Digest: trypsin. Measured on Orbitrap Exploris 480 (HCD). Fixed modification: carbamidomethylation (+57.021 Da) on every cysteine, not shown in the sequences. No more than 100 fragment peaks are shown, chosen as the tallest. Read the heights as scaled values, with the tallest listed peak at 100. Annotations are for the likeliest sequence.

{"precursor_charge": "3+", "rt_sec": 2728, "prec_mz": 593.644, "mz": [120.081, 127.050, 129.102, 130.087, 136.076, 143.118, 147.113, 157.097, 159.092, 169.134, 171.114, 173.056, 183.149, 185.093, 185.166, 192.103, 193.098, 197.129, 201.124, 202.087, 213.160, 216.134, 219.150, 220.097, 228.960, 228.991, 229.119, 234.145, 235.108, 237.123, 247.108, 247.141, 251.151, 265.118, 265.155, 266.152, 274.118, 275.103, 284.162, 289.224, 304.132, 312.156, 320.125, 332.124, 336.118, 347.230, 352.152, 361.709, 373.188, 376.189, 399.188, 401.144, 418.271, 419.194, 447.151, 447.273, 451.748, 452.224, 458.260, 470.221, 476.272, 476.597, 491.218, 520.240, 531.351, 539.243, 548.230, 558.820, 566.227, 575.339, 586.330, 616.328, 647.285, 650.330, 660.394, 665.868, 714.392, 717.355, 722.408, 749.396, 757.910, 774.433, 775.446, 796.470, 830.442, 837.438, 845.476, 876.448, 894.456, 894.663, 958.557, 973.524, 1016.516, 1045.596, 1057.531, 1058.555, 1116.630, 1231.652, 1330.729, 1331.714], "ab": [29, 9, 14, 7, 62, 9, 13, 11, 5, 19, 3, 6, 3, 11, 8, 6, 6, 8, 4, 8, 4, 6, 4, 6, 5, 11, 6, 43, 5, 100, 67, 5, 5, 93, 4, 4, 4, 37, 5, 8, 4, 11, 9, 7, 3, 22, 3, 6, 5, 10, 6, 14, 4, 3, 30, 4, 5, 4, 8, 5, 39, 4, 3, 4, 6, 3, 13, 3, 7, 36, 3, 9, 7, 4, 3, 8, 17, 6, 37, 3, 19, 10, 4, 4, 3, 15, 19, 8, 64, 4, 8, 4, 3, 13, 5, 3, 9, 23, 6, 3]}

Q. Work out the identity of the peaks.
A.
ion	m/z
y1 +K	147.113
y2 +K[+14.0157]	289.224
y3 +E	418.271
y4 +L	531.351
y5 +E	660.394
y6 +N	774.433
y7 +A	845.476
y8 +L	958.557
y9 +S	1045.596
y10 +A	1116.630
y10^2+	558.820
y11 +D	1231.652
y11^2+	616.328
y12 +V	1330.729
y12^2+	665.868
y13^2+ +P	714.392
y13^3+	476.597
y14^2+ +S	757.910
b2 +TY	265.118
b3 +S	352.152
y1-H2O	129.102
y1-NH3	130.087
y3-NH3^2+	201.124
y14-NH3^2+	749.396
y15-H2O^2+	830.442
b2-H2O	247.108
a2	237.123
internal SP-CO	157.097
internal PV-CO	169.134
internal SP	185.093
internal PV	197.129
internal SPV-H2O	266.152
internal SPV	284.162
internal PVD	312.156
internal SPVD	399.188
Imm-Y	136.076

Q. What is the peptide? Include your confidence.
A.
1. TYSPVDASLANELEK[+14.0157]K (good)